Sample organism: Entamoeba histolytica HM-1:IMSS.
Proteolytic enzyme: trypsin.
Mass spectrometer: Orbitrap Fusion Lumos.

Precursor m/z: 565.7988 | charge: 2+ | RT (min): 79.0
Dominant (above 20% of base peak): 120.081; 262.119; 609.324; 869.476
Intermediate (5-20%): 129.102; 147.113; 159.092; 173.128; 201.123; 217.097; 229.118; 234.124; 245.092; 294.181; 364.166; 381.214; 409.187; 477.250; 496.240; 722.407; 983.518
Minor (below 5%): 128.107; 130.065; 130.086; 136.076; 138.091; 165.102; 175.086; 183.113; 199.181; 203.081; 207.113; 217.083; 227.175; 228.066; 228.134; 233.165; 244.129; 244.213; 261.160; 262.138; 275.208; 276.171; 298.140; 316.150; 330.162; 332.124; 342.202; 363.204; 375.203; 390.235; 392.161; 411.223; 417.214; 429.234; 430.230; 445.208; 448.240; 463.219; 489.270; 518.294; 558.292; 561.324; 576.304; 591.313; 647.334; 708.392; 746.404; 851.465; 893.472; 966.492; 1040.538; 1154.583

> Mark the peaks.
y1 147.113
y2 294.181
y3 381.214
y4 496.240
y5 609.324
y6 722.407
y7 869.476
y8 983.518
b2 262.119
b3 409.187
y1-H2O 129.102
y1-NH3 130.086
y2-H2O 276.171
y3-H2O 363.204
y5-H2O 591.313
y7-H2O 851.465
y8-NH3 966.492
b2-NH3 245.092
b3-NH3 392.161
a2 234.124
LI-CO internal 199.181
ID-CO internal 201.123
LI internal 227.175
ID internal 229.118
FL-CO internal 233.165
FL internal 261.160
IDS-H2O internal 298.140
IDS internal 316.150
LID internal 342.202
NFL internal 375.203
LIDS internal 429.234
IDSF internal 463.219
FLID internal 489.270
Imm-F 120.081

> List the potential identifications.
FNFLIDSFK, confident

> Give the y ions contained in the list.
y1, y2, y3, y4, y5, y6, y7 and y8.

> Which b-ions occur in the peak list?
b2 and b3.

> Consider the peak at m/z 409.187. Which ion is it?
The signal at m/z 409.187 is annotated b3: the first 3 residues (FNF), charge 1+.

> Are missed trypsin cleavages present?
None were missed.